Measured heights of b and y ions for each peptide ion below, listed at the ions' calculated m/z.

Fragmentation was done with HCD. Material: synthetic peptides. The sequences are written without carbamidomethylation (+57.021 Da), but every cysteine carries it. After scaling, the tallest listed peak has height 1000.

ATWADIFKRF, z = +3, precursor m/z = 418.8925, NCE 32
ion at 166.086, 28 "y1"
ion at 173.092, 258 "b2"
ion at 225.645, 10 "y3^2+"
ion at 299.179, 64 "y4^2+"
ion at 322.187, 158 "y2"
ion at 355.721, 191 "y5^2+"
ion at 359.171, 17 "b3"
ion at 413.235, 205 "y6^2+"
ion at 448.753, 548 "y7^2+"
ion at 450.282, 422 "y3"
ion at 541.793, 202 "y8^2+"
ion at 592.317, 35 "y9^2+"
ion at 597.351, 965 "y4"
ion at 710.435, 599 "y5"
ion at 825.462, 937 "y6"
ion at 896.499, 1000 "y7"

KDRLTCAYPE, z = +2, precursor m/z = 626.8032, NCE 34
ion at 148.060, 51 "y1"
ion at 244.129, 6 "b2"
ion at 245.113, 1000 "y2"
ion at 387.700, 12 "b6^2+"
ion at 400.230, 18 "b3"
ion at 408.177, 35 "y3"
ion at 423.219, 85 "b7^2+"
ion at 504.750, 60 "b8^2+"
ion at 513.314, 8 "b4"
ion at 553.277, 8 "b9^2+"
ion at 614.362, 13 "b5"
ion at 774.393, 11 "b6"
ion at 845.430, 126 "b7"
ion at 1008.493, 331 "b8"
ion at 1009.477, 134 "y8"
ion at 1124.504, 11 "y9"

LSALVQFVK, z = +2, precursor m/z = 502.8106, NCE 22
ion at 147.113, 180 "y1"
ion at 201.123, 740 "b2"
ion at 261.158, 71 "y4^2+"
ion at 272.160, 152 "b3"
ion at 385.245, 155 "b4"
ion at 402.753, 108 "y7^2+"
ion at 446.269, 89 "y8^2+"
ion at 521.308, 276 "y4"
ion at 612.372, 104 "b6"
ion at 620.377, 610 "y5"
ion at 733.461, 394 "y6"
ion at 804.498, 1000 "y7"
ion at 891.530, 491 "y8"

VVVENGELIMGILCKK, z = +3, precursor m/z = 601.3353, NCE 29
ion at 147.113, 168 "y1"
ion at 199.144, 440 "b2"
ion at 275.208, 43 "y2"
ion at 435.238, 53 "y3"
ion at 548.323, 51 "y4"
ion at 631.354, 58 "y11^2+"
ion at 688.375, 404 "y12^2+"
ion at 718.428, 261 "y6"
ion at 752.897, 348 "y13^2+"
ion at 802.431, 1000 "y14^2+"
ion at 849.469, 347 "y7"
ion at 851.965, 231 "y15^2+"
ion at 962.553, 197 "y8"
ion at 1075.637, 158 "y9"
ion at 1375.744, 48 "y12"

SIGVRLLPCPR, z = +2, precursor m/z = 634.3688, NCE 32
ion at 175.119, 1000 "y1"
ion at 201.123, 93 "b2"
ion at 258.145, 112 "b3"
ion at 272.172, 104 "y2"
ion at 357.213, 49 "b4"
ion at 513.314, 54 "b5"
ion at 529.255, 254 "y4"
ion at 642.339, 112 "y5"
ion at 739.482, 72 "b7"
ion at 755.423, 122 "y6"
ion at 996.566, 136 "b9"

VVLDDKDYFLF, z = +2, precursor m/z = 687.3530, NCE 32
ion at 166.086, 706 "y1"
ion at 199.144, 1000 "b2"
ion at 279.170, 370 "y2"
ion at 312.228, 47 "b3"
ion at 427.255, 42 "b4"
ion at 542.282, 70 "b5"
ion at 670.377, 49 "b6"
ion at 785.404, 202 "b7"
ion at 832.424, 32 "y6"
ion at 947.451, 95 "y7"
ion at 948.467, 501 "b8"
ion at 1062.478, 170 "y8"
ion at 1095.536, 496 "b9"
ion at 1175.562, 407 "y9"
ion at 1208.620, 56 "b10"
ion at 1274.630, 25 "y10"

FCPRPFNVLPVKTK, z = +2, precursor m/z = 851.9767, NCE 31
ion at 147.113, 54 "y1"
ion at 248.160, 229 "y2"
ion at 308.106, 72 "b2"
ion at 376.255, 253 "y3"
ion at 460.216, 60 "b7^2+"
ion at 475.324, 22 "y4"
ion at 509.750, 206 "b8^2+"
ion at 561.260, 61 "b4"
ion at 566.292, 60 "b9^2+"
ion at 572.377, 434 "y5"
ion at 614.818, 83 "b10^2+"
ion at 664.353, 11 "b11^2+"
ion at 685.461, 33 "y6"
ion at 698.427, 80 "y12^2+"
ion at 728.400, 26 "b12^2+"
ion at 778.443, 23 "y13^2+"
ion at 778.924, 387 "b13^2+"
ion at 919.424, 79 "b7"
ion at 1018.493, 214 "b8"
ion at 1131.577, 1000 "b9"
ion at 1142.693, 46 "y10"
ion at 1228.630, 13 "b10"
ion at 1327.698, 349 "b11"
ion at 1395.847, 45 "y12"
ion at 1455.793, 197 "b12"

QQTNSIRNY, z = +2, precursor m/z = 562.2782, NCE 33
ion at 182.081, 89 "y1"
ion at 257.124, 111 "b2"
ion at 296.124, 74 "y2"
ion at 358.172, 22 "b3"
ion at 414.720, 30 "b7^2+"
ion at 434.220, 12 "y7^2+"
ion at 452.225, 427 "y3"
ion at 471.741, 317 "b8^2+"
ion at 565.309, 259 "y4"
ion at 652.341, 524 "y5"
ion at 766.384, 515 "y6"
ion at 828.432, 11 "b7"
ion at 867.432, 1000 "y7"
ion at 942.475, 10 "b8"
ion at 995.490, 89 "y8"

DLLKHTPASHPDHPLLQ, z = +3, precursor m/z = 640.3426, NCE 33
ion at 147.076, 1000 "y1"
ion at 229.118, 131 "b2"
ion at 260.160, 163 "y2"
ion at 342.202, 19 "b3"
ion at 470.297, 48 "y4"
ion at 478.751, 14 "y8^2+"
ion at 550.796, 27 "b10^2+"
ion at 599.322, 27 "b11^2+"
ion at 606.312, 19 "y11^2+"
ion at 656.836, 47 "y12^2+"
ion at 708.404, 42 "b6"
ion at 722.383, 27 "y6"
ion at 725.365, 247 "y13^2+"
ion at 773.892, 27 "b14^2+"
ion at 819.436, 65 "y7"
ion at 830.434, 58 "b15^2+"
ion at 845.955, 35 "y15^2+"
ion at 886.976, 24 "b16^2+"
ion at 963.526, 48 "b9"

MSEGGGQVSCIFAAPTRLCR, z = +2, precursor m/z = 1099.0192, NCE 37
ion at 175.119, 1000 "y1"
ion at 219.080, 279 "b2"
ion at 335.150, 277 "y2"
ion at 348.122, 78 "b3"
ion at 448.234, 379 "y3"
ion at 462.165, 105 "b5"
ion at 519.187, 120 "b6"
ion at 602.835, 143 "y10^2+"
ion at 647.245, 375 "b7"
ion at 682.850, 163 "y11^2+"
ion at 726.366, 285 "y12^2+"
ion at 746.314, 249 "b8"
ion at 775.900, 183 "y13^2+"
ion at 802.435, 302 "y6"
ion at 833.346, 94 "b9"
ion at 839.929, 105 "y14^2+"
ion at 868.440, 98 "y15^2+"
ion at 873.472, 204 "y7"
ion at 896.951, 211 "y16^2+"
ion at 925.462, 996 "y17^2+"
ion at 944.509, 166 "y8"
ion at 989.983, 180 "y18^2+"
ion at 1033.499, 158 "y19^2+"
ion at 1091.578, 241 "y9"
ion at 1451.725, 182 "y12"

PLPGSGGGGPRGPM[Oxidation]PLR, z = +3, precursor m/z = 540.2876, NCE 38
ion at 175.119, 1000 "y1"
ion at 211.144, 701 "b2"
ion at 385.256, 106 "y3"
ion at 555.795, 65 "y11^2+"
ion at 584.306, 158 "y12^2+"
ion at 627.822, 267 "y13^2+"
ion at 656.333, 992 "y14^2+"
ion at 704.859, 994 "y15^2+"
ion at 761.401, 94 "y16^2+"